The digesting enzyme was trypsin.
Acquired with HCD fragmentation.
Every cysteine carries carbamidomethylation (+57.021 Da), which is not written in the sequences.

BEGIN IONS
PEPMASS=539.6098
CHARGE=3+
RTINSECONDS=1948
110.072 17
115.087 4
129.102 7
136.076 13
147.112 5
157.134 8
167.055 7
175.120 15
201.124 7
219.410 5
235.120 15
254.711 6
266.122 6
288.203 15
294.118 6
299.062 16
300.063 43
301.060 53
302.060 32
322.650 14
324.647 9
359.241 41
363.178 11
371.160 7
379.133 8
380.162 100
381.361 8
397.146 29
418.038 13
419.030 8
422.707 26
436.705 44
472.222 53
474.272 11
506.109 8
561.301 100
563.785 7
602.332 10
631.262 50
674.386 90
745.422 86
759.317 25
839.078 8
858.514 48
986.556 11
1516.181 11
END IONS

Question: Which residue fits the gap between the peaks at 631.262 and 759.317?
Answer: Here the gap is 128.055, a match for glutamine (Q) with its residue mass of 128.059.

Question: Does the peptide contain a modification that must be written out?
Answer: No, nothing to report.

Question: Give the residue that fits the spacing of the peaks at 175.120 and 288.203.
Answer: The observed gap, 113.083, agrees with the residue mass of leucine or isoleucine (L/I), 113.084.

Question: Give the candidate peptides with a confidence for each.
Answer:
  DGSHPHQLALSDALR (0.99)

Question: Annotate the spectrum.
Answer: immonium H at 110.07; y_1 at 175.12; internal LS at 201.12; internal HP at 235.12; y_2 at 288.20; y_3 at 359.24; internal PHQ at 363.18; b_7-H2O 2+ at 371.16; b_4-H2O at 379.13; b_7 2+ at 380.16; b_4 at 397.15; b_8 2+ at 436.71; b_9 2+ at 472.22; y_4 at 474.27; y_5 at 561.30; y_11-NH3 2+ at 602.33; b_6 at 631.26; y_6 at 674.39; y_7 at 745.42; b_7 at 759.32; y_8 at 858.51; y_9 at 986.56

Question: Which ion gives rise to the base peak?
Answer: m/z 380.162 is labelled b_7 2+, which refers to the first 7 residues (DGSHPHQ), charge 2+.

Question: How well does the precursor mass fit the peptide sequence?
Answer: theoretical_mz=539.6095; error=+0.6 ppm.

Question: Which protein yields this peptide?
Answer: Zinc finger protein 40 (HIVEP1, P15822), residues 1189 to 1203.

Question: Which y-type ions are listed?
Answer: y1, y2, y3, y4, y5, y6, y7, y8 and y9.